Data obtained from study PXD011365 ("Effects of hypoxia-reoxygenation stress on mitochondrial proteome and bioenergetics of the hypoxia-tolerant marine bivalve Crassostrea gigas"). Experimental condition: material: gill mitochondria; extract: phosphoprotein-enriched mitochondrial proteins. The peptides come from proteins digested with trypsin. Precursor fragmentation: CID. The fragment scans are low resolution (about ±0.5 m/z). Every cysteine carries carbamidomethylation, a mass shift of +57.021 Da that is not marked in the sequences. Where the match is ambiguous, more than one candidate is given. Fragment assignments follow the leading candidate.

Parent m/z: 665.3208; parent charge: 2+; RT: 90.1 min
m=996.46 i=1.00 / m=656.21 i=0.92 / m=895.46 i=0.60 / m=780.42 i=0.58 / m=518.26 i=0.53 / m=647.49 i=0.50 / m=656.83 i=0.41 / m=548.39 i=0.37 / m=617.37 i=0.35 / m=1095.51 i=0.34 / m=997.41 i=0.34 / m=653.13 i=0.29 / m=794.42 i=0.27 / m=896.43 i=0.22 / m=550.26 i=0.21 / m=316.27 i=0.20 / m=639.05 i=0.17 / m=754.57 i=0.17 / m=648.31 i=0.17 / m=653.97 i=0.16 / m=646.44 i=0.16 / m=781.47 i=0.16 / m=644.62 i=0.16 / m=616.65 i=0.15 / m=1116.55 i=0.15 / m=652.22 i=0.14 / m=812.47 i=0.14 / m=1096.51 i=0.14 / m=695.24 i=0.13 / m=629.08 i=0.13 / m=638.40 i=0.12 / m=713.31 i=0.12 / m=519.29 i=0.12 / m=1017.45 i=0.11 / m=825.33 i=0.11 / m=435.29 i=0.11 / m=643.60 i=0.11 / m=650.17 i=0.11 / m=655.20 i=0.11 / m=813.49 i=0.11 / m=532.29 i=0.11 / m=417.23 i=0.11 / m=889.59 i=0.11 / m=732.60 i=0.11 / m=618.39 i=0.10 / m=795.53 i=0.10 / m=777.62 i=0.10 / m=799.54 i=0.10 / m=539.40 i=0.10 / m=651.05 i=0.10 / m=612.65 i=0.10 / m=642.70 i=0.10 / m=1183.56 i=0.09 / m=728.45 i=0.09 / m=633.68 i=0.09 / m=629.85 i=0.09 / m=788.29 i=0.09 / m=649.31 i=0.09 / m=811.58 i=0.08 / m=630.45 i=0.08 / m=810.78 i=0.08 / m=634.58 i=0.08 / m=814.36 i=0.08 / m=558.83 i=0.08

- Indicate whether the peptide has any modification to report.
  No reportable modification.

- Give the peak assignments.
  518.26 y4, 617.37 y5, 780.42 y6, 895.46 y7, 996.46 y8, 1095.51 y9, 548.39 y9²⁺, 435.29 b4, 550.26 b5, 713.31 b6, 812.47 b7, 1183.56 b10, 316.27 b3-H2O, 417.23 b4-H2O, 532.29 b5-H2O, 695.24 b6-H2O, 794.42 b7-H2O, 656.21 precursor-H2O²⁺, 519.29 y4 iso1, 618.39 y5 iso1, 781.47 y6 iso1, 795.53 b7-H2O iso1, 896.43 y7 iso1, 997.41 y8 iso1, 1096.51 y9 iso1

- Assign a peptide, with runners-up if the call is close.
  FSVTDYVNQEK
Confidence: almost certain

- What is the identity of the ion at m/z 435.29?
  m/z 435.29 corresponds to b4, i.e. the first 4 residues (FSVT), charge 1+.